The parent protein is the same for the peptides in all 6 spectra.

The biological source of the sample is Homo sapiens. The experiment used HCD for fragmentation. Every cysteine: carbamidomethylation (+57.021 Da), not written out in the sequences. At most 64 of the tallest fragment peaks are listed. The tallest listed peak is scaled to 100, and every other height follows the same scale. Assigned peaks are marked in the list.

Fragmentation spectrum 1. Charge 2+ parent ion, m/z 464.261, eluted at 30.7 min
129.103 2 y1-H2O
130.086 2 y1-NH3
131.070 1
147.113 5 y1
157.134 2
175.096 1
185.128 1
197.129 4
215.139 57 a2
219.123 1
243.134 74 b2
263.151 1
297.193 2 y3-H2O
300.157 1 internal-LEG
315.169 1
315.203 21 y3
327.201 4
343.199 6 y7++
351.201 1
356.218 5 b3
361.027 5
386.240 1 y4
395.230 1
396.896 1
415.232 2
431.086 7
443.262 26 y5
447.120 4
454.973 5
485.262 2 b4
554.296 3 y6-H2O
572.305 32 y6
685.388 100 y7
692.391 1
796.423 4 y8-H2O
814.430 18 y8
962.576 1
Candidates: {"LELEGAPAK": "almost certain"}

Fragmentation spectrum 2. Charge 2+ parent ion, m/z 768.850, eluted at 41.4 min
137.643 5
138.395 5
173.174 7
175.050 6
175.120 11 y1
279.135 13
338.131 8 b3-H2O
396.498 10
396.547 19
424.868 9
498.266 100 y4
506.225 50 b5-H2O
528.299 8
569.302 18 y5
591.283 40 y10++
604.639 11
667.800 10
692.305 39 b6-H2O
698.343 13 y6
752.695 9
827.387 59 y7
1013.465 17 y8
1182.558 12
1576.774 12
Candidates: {"EPEPAWEEAPPER": "almost certain"}

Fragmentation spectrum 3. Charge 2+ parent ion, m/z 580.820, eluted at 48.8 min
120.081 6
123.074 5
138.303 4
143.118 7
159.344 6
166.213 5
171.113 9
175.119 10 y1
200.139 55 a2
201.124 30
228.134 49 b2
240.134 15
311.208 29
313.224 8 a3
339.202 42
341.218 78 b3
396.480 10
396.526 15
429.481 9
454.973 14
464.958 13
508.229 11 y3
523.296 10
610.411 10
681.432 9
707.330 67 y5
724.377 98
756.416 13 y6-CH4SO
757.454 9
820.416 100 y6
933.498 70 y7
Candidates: {"NLLLQAWM(ox)R": "highly likely"}

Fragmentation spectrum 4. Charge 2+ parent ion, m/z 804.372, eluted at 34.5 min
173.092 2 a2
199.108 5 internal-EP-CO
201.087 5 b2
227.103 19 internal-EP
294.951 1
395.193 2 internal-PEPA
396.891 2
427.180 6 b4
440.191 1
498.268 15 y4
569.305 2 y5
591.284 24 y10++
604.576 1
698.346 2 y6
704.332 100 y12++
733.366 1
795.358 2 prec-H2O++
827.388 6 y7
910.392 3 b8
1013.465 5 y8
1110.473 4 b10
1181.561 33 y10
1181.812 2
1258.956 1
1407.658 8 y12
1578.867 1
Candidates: {"AEPEPAWEEAPPER": "almost certain"}

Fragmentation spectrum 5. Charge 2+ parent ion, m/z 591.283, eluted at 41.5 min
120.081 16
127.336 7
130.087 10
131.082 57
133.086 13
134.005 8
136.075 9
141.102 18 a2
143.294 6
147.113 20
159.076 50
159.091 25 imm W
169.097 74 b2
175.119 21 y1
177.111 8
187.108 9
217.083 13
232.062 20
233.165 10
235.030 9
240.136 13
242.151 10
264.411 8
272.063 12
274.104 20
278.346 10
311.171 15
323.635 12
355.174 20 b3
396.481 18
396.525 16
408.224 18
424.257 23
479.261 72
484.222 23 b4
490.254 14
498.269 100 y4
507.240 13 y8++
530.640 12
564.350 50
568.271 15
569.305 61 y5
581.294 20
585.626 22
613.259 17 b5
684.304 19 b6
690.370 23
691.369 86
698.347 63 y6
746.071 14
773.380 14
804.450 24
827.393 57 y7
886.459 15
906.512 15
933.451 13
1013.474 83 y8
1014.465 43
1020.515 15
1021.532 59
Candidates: {"PAWEEAPPER": "almost certain"}

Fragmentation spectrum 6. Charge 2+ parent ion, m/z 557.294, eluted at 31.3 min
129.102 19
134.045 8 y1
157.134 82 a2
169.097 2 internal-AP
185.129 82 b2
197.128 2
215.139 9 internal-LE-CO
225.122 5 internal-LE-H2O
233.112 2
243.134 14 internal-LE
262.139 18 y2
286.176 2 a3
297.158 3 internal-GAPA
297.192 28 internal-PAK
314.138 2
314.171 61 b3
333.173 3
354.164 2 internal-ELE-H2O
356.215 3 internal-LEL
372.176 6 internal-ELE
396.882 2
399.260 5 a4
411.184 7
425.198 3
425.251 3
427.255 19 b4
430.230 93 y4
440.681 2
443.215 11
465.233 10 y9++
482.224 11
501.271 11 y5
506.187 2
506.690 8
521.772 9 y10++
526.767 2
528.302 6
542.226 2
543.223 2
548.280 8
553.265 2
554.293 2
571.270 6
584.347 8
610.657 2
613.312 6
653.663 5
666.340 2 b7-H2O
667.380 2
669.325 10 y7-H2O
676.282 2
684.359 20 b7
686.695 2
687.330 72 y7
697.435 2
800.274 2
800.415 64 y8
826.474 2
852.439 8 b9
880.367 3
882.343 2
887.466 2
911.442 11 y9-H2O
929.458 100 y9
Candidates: {"ALELEGAPAKD": "almost certain"}

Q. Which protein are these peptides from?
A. CMT1A duplicated region transcript 15 protein (CDRT15, Q96T59).

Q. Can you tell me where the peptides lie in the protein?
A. AEPEPAWEEAPPER (103-116), EPEPAWEEAPPER (104-116), PAWEEAPPER (107-116), ALELEGAPAKD (117-127), LELEGAPAK (118-126), NLLLQAWMR (161-169).

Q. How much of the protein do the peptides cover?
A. They cover 18% of the protein, 34 of its 188 residues.